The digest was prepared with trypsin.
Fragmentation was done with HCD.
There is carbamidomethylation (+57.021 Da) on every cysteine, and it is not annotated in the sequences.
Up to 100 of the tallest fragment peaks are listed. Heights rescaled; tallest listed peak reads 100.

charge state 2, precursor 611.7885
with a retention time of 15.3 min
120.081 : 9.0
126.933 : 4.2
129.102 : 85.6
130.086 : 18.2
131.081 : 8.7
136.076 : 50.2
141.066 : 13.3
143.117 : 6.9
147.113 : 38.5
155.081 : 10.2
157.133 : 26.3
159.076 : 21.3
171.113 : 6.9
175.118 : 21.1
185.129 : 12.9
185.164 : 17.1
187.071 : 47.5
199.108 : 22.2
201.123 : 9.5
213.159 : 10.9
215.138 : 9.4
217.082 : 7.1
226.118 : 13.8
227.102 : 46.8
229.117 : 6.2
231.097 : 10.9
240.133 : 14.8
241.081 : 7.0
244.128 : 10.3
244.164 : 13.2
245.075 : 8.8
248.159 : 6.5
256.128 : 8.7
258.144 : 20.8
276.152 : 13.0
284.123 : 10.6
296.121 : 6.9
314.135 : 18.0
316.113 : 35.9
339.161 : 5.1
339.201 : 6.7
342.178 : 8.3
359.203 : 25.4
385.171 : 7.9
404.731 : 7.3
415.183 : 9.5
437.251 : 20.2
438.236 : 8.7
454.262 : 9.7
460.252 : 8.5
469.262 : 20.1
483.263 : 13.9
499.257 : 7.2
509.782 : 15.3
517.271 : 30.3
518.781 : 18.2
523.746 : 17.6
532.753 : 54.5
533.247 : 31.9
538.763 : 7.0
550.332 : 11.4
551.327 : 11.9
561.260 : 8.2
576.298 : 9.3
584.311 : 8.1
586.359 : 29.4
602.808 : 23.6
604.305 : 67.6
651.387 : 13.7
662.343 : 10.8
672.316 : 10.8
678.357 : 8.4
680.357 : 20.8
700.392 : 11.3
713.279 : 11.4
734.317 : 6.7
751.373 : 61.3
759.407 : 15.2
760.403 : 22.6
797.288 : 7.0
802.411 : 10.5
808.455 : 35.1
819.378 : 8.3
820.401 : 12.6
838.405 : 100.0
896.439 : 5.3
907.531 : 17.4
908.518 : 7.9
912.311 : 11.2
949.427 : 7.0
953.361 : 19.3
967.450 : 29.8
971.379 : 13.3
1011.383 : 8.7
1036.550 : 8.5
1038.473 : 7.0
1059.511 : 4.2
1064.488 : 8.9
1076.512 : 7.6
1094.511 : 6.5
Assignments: 838.405 -> y8, 604.305 -> y6, 751.373 -> y7, 532.753 -> y10++, 517.271 -> y5, 967.450 -> y9, 359.203 -> y3, 159.076 -> b2, 175.118 -> y1, 314.135 -> PES internal, 523.746 -> y10-H2O++, 141.066 -> b2-H2O, 820.401 -> y8-H2O, 284.123 -> GPE internal, 120.081 -> F immonium, 1064.488 -> y10, 131.081 -> a2, 256.128 -> b3, 460.252 -> y4, 342.178 -> y3-NH3, 561.260 -> y11++, 385.171 -> b4, 499.257 -> y5-H2O, 949.427 -> y9-H2O, 296.121 -> PES-H2O internal
Putative IDs:
1. TGPESFSGTPSR, 99%
Modifications: none | Molecular formula: C51H79N15O20 | Calculated mass: 1221.5626 Da | Intensity explained: 33% | Order taken from the database: P10-S11